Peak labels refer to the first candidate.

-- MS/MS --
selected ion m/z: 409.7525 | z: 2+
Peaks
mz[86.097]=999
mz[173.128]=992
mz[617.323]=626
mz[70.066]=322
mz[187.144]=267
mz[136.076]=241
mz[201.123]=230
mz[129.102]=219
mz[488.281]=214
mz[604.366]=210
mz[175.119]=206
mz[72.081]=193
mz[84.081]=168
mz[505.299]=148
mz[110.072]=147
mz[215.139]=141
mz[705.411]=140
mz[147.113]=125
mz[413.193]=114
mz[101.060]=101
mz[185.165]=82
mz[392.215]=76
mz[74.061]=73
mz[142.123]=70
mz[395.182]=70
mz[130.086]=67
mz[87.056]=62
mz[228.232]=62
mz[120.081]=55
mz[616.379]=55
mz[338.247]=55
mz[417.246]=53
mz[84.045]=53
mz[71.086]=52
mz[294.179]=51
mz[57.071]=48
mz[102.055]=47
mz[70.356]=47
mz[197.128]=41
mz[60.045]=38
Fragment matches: 147.113 y1 +K, 392.215 y4 +GTS, 505.299 y5 +I, 604.366 y6 +V, 705.411 y7 +T, 215.139 b2 +IT, 129.102 y1-H2O, 130.086 y1-NH3, 197.128 b2-H2O, 187.144 a2, 60.045 imm S, 72.081 imm V, 74.061 imm T, 84.081 imm K-NH3, 86.097 imm L/I
Peptide call: ITVIGTSK - 99%
Calculated monoisotopic mass: 817.4909 Da; Precursor mass error: -0.6 ppm; Backbone bonds with an ion: 5 of 7; Precursor neutral mass: 817.490 Da

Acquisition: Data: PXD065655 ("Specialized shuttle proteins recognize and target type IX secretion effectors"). The sample originates from Flavobacterium johnsoniae. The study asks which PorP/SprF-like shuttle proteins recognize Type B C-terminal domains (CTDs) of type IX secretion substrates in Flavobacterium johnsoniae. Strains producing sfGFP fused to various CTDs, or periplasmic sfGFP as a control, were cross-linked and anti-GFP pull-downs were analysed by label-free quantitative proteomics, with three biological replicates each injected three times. Sample details: strain: CJ1827 (streptomycin-resistant derivative of ATCC 17061); material: cell lysate; medium: Casitone Yeast Extract (CYE); extract: anti-GFP co-immunoprecipitation after DSSO cross-linking. Digestion: trypsin. Source instrument: Q Exactive Plus. These are deconvoluted peaks, so an ion of higher charge, the precursor included, can appear at its 1+ m/z.